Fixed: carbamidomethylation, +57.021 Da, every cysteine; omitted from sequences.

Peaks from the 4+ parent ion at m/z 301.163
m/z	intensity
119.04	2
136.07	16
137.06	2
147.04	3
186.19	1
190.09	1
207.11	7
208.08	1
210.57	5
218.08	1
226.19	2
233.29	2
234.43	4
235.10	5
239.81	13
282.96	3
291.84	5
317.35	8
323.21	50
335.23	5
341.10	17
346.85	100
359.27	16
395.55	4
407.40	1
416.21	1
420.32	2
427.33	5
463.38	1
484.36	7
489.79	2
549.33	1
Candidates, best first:
  YANK[Label:13C(6)15N(2)]PAEGHAK[Label:13C(6)15N(2)] (0.99)
Modified residues: a heavy SILAC label on K4 and a heavy SILAC label on K11
Chemical formula: C40[13C]12H80N12[15N]4O16
Backbone bonds with an ion: 5 of 10
From protein: Large ribosomal subunit protein uL3 (rplC, A6QJ92)
Residues: 68-78
Organism: Staphylococcus aureus
Observed mass: 1200.623 Da
Stretches of unproven order: A6-K11
Peaks accounted for:
119.04	2	unknown
136.07	16	imm. Y
137.06	2	unknown
147.04	3	unknown
186.19	1	unknown
190.09	1	unknown
207.11	7	a2
208.08	1	unknown
210.57	5	unknown
218.08	1	unknown
226.19	2	unknown
233.29	2	unknown
234.43	4	unknown
235.10	5	b2
239.81	13	y7+++
282.96	3	unknown
291.84	5	b5++
317.35	8	unknown
323.21	50	y9+++
335.23	5	unknown
341.10	17	y10-H2O+++
346.85	100	y10+++
359.27	16	y7++
395.55	4	unknown
407.40	1	unknown
416.21	1	unknown
420.32	2	unknown
427.33	5	y8++
463.38	1	unknown
484.36	7	y9++
489.79	2	unknown
549.33	1	unknown

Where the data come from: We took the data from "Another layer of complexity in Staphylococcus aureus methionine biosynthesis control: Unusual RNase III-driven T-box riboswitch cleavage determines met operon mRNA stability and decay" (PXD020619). The sample is from Staphylococcus aureus subsp. aureus str. Newman. Recorded for this sample: strain: Newman; material: cells; medium: chemically defined medium without methionine; treatment: methionine addition after methionine deprivation; dose: 10 mM methionine. Digested with trypsin. MS2 resolution: low (0.5 m/z tolerance).